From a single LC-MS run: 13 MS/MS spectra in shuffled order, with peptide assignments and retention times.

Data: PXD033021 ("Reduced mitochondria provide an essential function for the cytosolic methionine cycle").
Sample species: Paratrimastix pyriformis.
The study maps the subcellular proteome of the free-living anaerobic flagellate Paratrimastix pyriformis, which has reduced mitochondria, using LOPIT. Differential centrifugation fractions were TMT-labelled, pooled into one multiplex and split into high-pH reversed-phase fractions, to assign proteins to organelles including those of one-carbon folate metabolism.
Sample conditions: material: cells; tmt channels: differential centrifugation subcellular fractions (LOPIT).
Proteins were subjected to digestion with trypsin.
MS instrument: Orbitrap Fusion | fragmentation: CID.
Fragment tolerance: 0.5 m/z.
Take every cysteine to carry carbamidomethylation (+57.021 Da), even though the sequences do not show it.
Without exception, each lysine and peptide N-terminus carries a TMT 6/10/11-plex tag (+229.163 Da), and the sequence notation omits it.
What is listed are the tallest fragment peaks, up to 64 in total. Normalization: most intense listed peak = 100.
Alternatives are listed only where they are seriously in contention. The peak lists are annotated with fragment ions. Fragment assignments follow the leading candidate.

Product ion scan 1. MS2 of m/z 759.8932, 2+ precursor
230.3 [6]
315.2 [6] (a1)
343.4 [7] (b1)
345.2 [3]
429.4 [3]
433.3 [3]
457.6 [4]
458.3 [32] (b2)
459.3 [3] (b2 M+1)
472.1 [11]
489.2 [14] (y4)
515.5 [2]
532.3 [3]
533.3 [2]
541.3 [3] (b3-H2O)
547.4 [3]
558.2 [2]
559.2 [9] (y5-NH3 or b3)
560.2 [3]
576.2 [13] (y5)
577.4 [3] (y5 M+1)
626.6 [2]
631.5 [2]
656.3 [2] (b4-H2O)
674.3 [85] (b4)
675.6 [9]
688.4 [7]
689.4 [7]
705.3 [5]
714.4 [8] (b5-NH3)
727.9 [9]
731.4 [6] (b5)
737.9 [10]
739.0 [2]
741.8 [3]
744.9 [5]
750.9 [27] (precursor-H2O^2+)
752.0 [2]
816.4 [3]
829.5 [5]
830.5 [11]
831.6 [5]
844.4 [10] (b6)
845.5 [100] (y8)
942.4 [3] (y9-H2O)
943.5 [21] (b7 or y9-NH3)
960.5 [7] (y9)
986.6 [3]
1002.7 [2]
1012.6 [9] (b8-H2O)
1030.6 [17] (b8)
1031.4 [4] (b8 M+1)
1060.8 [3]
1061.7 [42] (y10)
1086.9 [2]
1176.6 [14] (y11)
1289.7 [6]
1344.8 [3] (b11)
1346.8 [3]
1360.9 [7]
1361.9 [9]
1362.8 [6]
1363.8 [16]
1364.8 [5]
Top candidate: LDTDGLVSPGCR
Probability correct: 99%
Other candidates: none
RT: 90.8 min

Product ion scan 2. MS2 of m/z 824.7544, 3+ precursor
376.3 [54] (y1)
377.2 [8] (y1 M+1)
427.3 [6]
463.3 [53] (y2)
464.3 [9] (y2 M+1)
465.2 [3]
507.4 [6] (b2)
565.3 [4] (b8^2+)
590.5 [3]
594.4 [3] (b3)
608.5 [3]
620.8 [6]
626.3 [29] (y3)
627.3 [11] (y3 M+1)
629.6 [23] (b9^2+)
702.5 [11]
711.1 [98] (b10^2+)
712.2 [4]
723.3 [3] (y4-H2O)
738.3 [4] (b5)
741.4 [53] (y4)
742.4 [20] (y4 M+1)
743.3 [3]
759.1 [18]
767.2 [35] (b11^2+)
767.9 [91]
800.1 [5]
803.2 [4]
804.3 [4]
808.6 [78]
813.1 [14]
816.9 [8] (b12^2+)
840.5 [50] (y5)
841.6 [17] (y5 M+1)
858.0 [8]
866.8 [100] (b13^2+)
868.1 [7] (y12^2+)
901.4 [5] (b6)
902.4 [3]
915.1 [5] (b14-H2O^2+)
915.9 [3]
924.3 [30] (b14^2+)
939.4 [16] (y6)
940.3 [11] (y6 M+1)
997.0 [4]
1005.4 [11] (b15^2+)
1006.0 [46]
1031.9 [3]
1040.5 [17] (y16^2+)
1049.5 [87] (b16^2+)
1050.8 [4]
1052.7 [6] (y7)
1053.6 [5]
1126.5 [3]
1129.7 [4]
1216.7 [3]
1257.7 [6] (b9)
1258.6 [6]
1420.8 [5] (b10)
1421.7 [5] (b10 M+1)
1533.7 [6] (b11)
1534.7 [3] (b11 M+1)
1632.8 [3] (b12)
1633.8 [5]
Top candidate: YNSGSYNNQYLVVDYSK
Probability correct: 99%
Other candidates: none
RT: 106.8 min

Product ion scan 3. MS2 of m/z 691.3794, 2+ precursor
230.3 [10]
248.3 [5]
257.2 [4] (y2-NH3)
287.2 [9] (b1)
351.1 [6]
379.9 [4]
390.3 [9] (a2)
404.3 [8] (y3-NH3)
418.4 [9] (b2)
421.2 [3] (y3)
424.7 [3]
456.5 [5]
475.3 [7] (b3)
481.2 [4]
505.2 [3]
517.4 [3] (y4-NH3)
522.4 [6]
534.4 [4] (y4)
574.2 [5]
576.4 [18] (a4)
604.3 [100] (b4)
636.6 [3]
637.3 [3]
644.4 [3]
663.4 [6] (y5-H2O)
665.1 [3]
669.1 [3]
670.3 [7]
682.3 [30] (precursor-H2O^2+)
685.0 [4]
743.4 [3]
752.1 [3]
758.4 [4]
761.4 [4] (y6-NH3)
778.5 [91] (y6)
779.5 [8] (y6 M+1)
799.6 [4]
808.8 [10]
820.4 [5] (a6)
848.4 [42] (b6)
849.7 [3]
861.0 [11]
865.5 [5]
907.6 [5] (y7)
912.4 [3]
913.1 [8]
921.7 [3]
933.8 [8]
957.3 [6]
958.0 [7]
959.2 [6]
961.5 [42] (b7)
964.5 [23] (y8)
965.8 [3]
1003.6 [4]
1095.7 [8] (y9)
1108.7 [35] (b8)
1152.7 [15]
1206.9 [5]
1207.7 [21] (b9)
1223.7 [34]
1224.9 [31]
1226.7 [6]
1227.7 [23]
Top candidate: GMGEPFLFVR
Probability correct: 99%
Other candidates: none
RT: 121.8 min

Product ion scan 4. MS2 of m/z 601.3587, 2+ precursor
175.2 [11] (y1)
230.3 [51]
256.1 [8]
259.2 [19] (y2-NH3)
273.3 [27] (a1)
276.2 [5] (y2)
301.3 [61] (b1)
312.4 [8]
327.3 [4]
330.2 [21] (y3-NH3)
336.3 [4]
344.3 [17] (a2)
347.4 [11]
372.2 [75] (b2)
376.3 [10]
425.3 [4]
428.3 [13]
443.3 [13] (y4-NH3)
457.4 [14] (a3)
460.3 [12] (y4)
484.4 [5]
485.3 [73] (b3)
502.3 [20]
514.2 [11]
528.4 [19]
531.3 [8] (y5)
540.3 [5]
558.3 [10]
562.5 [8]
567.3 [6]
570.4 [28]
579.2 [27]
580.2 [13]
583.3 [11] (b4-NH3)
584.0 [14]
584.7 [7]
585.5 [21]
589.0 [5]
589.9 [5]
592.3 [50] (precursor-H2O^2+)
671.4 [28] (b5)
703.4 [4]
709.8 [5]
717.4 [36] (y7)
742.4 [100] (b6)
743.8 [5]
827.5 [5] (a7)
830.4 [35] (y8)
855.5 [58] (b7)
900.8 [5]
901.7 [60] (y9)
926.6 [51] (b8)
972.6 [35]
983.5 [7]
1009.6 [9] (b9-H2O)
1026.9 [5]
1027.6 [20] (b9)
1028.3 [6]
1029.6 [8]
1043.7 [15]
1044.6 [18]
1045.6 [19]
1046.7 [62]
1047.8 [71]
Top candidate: AALDAALATR
Probability correct: 99%
Other candidates: none
RT: 86.9 min

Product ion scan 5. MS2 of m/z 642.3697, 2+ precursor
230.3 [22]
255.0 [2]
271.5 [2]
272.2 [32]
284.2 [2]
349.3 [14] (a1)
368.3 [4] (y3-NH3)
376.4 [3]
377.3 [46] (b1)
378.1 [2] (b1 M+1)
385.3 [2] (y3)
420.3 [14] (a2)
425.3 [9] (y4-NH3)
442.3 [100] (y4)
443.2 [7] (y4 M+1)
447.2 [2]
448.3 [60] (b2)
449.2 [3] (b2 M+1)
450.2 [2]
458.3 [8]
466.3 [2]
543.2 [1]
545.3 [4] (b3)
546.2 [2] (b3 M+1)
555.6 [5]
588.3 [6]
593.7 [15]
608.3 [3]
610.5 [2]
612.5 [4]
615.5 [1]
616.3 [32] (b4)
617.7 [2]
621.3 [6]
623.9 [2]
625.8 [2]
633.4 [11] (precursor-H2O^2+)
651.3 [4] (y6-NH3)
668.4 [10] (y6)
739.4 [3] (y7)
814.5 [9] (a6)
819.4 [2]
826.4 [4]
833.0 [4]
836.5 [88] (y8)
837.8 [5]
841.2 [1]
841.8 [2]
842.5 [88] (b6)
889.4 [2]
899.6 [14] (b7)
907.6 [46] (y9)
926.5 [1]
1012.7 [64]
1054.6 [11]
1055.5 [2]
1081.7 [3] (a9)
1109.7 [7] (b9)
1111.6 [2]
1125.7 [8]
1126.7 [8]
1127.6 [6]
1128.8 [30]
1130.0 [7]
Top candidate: FAPAPEGPLR
Probability correct: 98%
Other candidates: none
RT: 87.2 min

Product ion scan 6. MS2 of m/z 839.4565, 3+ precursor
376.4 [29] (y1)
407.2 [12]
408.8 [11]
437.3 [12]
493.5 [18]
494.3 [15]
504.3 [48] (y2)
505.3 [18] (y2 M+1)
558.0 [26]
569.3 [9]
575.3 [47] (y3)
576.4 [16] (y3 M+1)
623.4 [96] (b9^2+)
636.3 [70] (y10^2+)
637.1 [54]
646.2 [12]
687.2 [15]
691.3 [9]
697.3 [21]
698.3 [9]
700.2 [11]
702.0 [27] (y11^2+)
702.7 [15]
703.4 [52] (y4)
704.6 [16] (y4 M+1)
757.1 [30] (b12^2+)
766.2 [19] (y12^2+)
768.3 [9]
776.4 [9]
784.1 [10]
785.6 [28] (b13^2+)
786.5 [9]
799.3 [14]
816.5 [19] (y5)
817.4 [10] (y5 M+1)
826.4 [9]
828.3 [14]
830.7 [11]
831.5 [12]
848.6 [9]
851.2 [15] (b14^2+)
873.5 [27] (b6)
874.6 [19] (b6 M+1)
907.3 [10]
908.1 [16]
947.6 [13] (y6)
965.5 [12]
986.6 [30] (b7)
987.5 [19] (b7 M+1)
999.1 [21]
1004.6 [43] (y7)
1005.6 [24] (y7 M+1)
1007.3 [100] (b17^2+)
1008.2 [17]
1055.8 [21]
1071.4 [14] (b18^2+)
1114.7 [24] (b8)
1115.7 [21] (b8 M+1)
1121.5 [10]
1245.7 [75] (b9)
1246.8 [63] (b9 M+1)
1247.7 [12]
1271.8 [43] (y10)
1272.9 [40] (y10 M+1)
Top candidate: ASQNGWIQMPGLGMLQAQK
Probability correct: 99%
Other candidates: none
RT: 141.0 min

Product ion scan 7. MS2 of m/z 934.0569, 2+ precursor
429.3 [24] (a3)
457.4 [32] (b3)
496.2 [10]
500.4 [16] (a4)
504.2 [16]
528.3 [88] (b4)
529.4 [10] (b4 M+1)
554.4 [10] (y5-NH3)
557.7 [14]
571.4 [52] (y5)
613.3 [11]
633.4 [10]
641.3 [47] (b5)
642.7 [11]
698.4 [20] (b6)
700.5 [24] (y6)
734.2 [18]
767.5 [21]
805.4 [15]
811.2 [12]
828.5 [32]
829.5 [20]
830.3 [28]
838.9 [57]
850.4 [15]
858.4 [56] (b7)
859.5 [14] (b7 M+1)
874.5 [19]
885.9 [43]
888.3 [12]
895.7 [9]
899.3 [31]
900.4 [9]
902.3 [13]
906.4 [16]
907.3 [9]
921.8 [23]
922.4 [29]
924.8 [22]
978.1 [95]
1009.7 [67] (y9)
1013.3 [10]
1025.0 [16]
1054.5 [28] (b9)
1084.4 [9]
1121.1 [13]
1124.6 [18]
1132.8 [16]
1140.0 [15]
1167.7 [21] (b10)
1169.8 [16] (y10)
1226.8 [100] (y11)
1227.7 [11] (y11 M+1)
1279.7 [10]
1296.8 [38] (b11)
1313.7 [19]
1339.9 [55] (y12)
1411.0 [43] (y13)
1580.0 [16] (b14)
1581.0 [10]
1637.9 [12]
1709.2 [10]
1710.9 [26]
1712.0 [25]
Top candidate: GGLALGCPVLEGLLLR
Probability correct: 99%
Other candidates: none
RT: 158.9 min

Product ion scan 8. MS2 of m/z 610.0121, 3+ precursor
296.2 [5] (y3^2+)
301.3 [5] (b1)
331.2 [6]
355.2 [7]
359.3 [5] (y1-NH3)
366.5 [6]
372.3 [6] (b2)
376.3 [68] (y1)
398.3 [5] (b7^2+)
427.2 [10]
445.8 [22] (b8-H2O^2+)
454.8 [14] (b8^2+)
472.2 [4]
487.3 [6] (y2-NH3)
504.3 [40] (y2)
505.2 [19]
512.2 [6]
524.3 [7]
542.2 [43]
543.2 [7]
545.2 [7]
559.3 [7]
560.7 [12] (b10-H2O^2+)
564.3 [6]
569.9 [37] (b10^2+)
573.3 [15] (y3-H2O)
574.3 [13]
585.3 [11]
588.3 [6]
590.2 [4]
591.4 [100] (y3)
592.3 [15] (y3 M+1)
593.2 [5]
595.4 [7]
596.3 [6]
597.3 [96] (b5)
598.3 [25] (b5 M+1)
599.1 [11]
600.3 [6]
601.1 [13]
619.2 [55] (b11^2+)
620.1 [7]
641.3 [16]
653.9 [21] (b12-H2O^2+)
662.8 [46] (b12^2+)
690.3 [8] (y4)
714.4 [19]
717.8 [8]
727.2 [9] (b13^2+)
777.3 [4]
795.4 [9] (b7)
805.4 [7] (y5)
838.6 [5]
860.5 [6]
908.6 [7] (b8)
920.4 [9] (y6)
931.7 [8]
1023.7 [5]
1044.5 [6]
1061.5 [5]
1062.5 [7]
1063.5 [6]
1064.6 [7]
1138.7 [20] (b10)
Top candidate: AAGPAPTLDDVSQK
Probability correct: 99%
Other candidates: none
RT: 87.2 min

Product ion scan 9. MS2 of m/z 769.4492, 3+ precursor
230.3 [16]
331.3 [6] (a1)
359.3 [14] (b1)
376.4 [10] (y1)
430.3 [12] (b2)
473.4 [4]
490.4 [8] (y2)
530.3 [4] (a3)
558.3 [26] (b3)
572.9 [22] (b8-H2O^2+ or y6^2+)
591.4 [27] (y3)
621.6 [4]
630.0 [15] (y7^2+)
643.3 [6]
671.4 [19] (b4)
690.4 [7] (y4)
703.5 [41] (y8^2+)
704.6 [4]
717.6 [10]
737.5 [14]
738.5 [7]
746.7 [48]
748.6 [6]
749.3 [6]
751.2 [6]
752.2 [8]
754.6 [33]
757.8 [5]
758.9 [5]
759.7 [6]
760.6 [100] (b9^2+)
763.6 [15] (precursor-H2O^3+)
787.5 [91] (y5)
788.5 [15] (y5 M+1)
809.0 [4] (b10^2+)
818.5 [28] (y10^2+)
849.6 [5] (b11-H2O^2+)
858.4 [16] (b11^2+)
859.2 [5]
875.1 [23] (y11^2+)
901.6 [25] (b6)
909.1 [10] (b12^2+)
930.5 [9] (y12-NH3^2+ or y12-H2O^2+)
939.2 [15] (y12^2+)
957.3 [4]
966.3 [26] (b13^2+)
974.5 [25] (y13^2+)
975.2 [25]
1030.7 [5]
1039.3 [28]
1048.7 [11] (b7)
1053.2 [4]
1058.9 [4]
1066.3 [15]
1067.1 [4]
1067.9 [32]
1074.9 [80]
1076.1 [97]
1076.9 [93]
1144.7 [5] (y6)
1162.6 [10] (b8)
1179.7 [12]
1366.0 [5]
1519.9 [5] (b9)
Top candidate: EAQITEFNKPVTNK
Probability correct: 99%
Other candidates: none
RT: 84.7 min

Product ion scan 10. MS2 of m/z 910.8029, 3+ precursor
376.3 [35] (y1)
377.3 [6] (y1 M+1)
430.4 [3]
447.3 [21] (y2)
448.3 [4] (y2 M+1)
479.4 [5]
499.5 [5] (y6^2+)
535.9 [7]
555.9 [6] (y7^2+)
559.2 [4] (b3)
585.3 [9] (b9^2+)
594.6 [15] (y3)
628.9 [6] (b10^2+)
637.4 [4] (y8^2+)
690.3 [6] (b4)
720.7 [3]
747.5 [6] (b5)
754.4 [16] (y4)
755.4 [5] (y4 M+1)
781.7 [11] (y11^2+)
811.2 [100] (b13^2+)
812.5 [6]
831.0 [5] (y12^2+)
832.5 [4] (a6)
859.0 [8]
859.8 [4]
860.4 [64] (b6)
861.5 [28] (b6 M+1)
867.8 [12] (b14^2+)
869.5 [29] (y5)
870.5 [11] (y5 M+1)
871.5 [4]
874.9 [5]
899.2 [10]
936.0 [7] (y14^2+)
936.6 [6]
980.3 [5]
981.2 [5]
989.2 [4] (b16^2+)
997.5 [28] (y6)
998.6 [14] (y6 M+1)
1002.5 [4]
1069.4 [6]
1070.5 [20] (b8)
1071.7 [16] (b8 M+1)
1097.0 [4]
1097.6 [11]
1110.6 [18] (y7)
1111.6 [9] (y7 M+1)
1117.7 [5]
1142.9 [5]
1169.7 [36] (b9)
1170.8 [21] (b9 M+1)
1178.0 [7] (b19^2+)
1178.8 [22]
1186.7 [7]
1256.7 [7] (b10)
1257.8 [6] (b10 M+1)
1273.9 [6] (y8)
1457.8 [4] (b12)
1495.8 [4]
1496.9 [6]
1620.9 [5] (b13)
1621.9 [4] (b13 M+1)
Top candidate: AEEMGLPIVSSNYLQDCFAK
Probability correct: 99%
Other candidates: none
RT: 146.3 min

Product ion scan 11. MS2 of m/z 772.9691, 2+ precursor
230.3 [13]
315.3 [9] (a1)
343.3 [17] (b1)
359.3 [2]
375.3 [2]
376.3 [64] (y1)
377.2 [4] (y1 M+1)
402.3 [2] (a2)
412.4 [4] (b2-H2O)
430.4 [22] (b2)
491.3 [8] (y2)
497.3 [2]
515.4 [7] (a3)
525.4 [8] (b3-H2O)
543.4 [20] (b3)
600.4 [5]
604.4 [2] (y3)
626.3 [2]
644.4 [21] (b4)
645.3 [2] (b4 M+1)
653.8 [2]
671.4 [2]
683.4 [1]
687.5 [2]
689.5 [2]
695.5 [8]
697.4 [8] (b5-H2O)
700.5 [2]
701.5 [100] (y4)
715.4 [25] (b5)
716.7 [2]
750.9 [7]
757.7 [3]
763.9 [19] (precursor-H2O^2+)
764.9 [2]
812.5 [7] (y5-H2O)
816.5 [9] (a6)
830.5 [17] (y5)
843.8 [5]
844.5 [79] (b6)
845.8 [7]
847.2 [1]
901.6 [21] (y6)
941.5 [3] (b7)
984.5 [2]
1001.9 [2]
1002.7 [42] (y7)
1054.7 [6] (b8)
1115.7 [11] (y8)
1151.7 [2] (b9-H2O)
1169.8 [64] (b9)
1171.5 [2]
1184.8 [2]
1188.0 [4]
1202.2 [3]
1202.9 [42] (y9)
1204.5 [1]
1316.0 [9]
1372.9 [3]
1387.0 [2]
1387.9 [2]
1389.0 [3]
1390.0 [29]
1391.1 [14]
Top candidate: ISITAEPLDK
Probability correct: 99%
Other candidates: none
RT: 106.0 min

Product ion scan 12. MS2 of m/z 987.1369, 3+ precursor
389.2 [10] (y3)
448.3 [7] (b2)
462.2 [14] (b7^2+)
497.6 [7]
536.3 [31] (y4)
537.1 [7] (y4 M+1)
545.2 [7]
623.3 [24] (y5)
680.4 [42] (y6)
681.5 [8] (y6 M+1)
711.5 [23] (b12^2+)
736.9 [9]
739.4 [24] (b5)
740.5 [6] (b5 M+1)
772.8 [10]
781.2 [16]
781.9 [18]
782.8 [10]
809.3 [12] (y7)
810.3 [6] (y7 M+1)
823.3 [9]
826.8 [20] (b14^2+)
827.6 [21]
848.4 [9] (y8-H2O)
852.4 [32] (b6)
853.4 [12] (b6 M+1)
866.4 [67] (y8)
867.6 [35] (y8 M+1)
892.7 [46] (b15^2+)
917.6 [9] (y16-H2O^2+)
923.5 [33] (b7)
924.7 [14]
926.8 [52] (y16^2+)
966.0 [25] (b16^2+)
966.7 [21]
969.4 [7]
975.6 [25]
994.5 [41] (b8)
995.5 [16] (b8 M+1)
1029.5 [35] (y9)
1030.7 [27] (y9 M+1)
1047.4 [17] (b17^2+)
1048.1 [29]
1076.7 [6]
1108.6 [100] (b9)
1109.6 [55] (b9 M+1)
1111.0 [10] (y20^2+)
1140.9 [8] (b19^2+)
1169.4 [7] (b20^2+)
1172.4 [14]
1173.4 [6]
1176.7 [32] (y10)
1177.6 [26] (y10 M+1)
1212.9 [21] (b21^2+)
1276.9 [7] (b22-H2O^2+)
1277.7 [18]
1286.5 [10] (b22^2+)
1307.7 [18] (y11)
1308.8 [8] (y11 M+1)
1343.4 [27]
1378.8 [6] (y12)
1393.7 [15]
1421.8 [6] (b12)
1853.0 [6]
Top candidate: AFYGALAANPDTCAMFYGEGSFLTR
Probability correct: 99%
Other candidates: none
RT: 154.4 min

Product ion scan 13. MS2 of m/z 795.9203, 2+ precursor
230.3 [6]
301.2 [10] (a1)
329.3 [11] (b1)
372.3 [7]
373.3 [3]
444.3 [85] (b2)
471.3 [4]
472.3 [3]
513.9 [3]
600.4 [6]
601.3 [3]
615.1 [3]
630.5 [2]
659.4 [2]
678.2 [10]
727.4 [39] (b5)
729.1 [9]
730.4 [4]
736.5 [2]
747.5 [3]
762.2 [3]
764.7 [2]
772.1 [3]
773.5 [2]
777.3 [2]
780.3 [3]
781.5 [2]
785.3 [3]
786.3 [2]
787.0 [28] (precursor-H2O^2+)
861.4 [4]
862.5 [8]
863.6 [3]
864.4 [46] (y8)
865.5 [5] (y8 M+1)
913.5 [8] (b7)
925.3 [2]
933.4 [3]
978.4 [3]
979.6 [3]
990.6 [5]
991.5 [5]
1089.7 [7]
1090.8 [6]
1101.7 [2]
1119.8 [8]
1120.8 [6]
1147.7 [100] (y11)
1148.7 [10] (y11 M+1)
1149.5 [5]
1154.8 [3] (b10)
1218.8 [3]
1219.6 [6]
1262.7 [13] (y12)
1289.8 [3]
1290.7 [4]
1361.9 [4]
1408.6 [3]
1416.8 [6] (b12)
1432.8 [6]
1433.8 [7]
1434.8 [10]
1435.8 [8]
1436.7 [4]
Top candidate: VDPADGEIAGYVR
Probability correct: 99%
Other candidates: none
RT: 96.8 min